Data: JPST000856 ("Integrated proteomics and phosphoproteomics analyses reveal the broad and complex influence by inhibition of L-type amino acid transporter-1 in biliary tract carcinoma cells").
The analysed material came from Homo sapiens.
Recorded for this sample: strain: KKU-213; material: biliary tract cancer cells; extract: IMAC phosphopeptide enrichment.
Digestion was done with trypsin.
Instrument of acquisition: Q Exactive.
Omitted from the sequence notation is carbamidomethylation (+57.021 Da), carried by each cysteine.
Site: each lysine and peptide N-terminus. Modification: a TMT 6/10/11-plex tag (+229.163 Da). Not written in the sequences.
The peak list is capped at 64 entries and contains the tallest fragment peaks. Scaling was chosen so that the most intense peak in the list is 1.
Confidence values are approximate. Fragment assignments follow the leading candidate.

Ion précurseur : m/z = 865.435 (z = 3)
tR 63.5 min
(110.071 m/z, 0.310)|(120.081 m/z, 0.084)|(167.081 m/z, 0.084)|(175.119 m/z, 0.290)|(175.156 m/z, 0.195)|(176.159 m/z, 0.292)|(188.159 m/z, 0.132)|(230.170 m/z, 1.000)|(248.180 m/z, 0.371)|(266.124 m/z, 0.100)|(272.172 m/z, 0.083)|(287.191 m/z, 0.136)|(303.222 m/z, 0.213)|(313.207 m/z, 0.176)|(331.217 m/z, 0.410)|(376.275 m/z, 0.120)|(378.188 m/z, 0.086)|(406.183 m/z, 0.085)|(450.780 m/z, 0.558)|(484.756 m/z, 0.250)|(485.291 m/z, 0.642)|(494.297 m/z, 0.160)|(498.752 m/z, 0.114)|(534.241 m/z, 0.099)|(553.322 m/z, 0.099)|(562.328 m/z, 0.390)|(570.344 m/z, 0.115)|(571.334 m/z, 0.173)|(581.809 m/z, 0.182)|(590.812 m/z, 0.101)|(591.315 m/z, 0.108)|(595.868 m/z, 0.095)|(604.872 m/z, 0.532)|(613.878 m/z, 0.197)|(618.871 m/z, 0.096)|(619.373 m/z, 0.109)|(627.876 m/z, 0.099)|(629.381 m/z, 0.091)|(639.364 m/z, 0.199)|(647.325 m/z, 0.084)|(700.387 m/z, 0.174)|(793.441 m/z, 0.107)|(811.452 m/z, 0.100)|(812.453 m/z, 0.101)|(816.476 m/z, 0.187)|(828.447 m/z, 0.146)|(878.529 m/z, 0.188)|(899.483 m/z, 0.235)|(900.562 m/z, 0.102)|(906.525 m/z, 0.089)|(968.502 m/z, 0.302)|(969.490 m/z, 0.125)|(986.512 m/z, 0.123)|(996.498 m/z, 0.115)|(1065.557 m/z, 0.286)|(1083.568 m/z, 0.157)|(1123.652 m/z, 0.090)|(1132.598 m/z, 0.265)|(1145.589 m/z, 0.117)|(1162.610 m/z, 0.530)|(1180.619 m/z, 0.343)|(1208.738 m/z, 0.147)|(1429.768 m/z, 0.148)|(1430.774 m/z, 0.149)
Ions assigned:
H immonium	110.071
F immonium	120.081
y1	175.119
tag ion	230.170
int. HQ	266.124
a1	303.222
b1	331.217
b4^2	450.780
y9-H3PO4^2	484.756
b5-H3PO4^2	485.291
b7-H3PO4^2	562.328
int. PKD	570.344
y11-H3PO4^2	581.809
b8-H3PO4^2	618.871
b8-H3PO4^2 iso1	619.373
y5	700.387
y7	828.447
y8	899.483
b4	900.562
y9-H3PO4	968.502
y10-H3PO4	1065.557
b7-H3PO4	1123.652
y11-H3PO4	1162.610
y14-H3PO4	1429.768
y14-H3PO4 iso1	1430.774
Top candidate: TPKDS[Phospho]PGIPPS[Phospho]AGAHQLFR (prob. 99%)
Modifications: phosphorylation on S5 and phosphorylation on S11 | Chemical formula: C104[13C]8H180N28[15N]2O36P2 | Calculated monoisotopic mass: 2593.2861 Da | Share of listed intensity explained: 53% | Protein match: Ribosomal protein S6 kinase alpha-1 (RPS6KA1, Q15418) | Location: 359-377 | Species: Homo sapiens | Residues the ladder does not order: P2-D4, S5-S11, G13-A14, H15-F18